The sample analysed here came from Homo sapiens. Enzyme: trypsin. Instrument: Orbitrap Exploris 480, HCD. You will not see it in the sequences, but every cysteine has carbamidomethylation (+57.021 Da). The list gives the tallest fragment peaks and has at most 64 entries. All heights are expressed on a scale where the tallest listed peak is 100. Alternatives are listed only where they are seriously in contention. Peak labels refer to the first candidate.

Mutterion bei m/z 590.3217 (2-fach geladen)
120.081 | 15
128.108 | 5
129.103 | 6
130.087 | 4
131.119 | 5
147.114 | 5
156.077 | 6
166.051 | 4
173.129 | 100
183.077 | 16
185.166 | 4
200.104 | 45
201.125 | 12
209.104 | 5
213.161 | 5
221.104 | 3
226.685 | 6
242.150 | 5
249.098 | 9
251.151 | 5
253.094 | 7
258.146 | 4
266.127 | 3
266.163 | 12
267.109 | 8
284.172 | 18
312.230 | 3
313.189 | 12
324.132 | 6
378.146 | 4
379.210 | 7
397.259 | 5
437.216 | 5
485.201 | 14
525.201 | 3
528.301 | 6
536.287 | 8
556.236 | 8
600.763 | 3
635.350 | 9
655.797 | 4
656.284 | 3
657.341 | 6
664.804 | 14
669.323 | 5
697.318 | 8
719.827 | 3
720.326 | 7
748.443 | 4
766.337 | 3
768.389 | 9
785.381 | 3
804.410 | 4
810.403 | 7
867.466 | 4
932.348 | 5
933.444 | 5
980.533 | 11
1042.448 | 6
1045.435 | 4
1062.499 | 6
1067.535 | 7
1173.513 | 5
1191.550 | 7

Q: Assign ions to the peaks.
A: 485.20 y(4) | 556.24 y(5) +A | 669.32 y(6) +I | 768.39 y(7) +V | 867.47 y(8) +V | 980.53 y(9) +L | 200.10 b(2) +AQ | 313.19 b(3) +L | 183.08 b(2)-NH3 | 312.23 int. LVV | 324.13 int. AHD | 437.22 int. IAHD

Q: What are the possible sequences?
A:
1. AQLVVIAHDVD: almost certain, 99%

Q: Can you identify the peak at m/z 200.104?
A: m/z 200.104 corresponds to b(2), i.e. the first 2 residues (AQ), charge 1+.